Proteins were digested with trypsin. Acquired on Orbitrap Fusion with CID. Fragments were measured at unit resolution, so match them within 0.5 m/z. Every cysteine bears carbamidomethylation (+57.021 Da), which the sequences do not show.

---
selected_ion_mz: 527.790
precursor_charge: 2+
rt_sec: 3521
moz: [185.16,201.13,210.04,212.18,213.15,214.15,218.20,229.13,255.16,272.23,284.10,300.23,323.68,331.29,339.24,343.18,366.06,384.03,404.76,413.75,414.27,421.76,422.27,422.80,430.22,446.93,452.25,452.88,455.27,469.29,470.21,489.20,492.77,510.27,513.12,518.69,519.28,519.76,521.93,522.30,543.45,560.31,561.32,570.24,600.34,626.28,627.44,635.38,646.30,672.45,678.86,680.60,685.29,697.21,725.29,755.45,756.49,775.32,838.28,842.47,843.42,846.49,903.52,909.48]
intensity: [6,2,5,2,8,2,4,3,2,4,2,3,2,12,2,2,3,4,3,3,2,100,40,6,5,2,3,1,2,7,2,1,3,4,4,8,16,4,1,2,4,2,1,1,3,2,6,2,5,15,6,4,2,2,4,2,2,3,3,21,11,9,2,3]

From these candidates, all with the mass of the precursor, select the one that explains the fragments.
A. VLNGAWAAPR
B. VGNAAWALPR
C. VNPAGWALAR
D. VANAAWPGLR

Option A: VLNGAWAAPR.

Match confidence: very high, 99%
Ions assigned: 185.16: a(2)+; 213.15: b(2)+; 255.16: y(2)-NH3+; 272.23: y(2)+; 343.18: y(3)+; 414.27: y(4)+; 421.76: y(8)++; 600.34: y(5)+; 842.47: y(8)+; 843.42: y(8)+ 13C